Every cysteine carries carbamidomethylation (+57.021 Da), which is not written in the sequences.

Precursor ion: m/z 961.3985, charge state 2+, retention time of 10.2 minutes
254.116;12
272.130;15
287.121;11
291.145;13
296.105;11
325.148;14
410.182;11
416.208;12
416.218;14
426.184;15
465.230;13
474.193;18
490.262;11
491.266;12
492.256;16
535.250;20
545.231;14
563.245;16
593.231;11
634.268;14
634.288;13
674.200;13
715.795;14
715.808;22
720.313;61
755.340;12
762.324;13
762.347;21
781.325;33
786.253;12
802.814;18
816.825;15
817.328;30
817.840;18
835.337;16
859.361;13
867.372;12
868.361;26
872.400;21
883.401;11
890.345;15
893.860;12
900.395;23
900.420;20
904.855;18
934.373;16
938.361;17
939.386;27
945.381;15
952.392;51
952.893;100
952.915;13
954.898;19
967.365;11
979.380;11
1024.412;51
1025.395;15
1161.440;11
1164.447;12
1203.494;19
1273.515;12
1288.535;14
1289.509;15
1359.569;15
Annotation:
490.262  y(5)
720.313  y(7) +DD
835.337  y(8) +D
1288.535  y(12)
1359.569  y(13) +A
715.808  y(14)^2 +A
781.325  y(15)^2 +M
816.825  y(16)^2 +A
867.372  y(17)^2 +T
563.245  b(6)
634.288  b(7) +A
762.347  b(8) +Q
416.218  y(4)-17
817.328  y(8)-18
474.193  b(5)-18
545.231  b(6)-18
939.386  b(10)-17
593.231  b(12)-17^2
952.392  parent-18^2
952.893  parent-17^2
Assignment: TSTAMAAQHGMDDDGTGQK
P(correct): 0.99
Modifications: none
Monoisotopic mass: 1920.7942 Da
Bonds covered: 10 of 18
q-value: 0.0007
Peptide ends: one end was not made by the enzyme
Stretches of unproven order: T1-S2, H9-M11, G15-K19

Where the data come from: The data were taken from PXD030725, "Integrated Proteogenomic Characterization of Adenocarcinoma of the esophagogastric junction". Sample origin: Homo sapiens. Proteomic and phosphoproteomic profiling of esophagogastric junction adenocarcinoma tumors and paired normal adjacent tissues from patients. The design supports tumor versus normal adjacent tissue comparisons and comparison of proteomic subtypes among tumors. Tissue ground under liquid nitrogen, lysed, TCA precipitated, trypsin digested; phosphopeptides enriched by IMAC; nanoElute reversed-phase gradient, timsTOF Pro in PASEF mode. Sample details: material: esophagogastric junction tissue. The protein sample was treated with trypsin for digestion.